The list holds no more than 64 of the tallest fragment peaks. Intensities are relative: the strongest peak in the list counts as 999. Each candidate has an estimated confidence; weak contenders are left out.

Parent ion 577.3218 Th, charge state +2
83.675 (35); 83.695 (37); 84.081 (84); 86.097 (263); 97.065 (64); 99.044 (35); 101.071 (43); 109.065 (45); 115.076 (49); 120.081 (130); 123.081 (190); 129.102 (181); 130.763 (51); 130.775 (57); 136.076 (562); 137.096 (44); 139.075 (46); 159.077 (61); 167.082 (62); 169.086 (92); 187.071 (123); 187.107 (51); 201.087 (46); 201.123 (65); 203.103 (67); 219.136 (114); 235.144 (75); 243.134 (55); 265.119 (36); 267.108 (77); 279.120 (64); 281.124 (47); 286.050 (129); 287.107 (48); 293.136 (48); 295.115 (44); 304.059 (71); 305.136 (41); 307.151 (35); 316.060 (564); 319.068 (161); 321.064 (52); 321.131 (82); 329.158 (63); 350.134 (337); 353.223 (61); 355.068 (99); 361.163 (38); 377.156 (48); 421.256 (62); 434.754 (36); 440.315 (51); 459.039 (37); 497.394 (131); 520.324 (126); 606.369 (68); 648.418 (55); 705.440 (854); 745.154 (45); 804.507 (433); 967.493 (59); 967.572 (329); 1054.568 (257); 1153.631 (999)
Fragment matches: y_3 421.256, y_4 520.324, y_5 648.418, y_6 705.440, y_6++ 353.223, y_7 804.507, y_8 967.572, b_2 187.071, b_3 350.134, a_2 159.077, precursor 1153.631, immonium K-NH3 84.081, immonium F 120.081, immonium Y 136.076
Peptide call: GEYVGKVFRV
Posterior probability: 99%
PTMs: none; Chemical formula: C54H84N14O14; Calculated mass: 1152.6291 Da; Precursor error: -0.1 ppm; Cleavages seen: 6 of 9; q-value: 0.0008; From protein: Cadherin-5 (CDH5, P33151); Location: 86-95; Organism: Homo sapiens

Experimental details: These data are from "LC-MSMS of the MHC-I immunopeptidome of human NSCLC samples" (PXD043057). Sample: Homo sapiens. Recorded for this sample: material: lung tumor tissue; clinical group: non-small cell lung carcinoma; extract: MHC class I immunoprecipitation (W6/32), eluted peptides. These are peptides measured without any protease digest. Instrument used: orbitrap.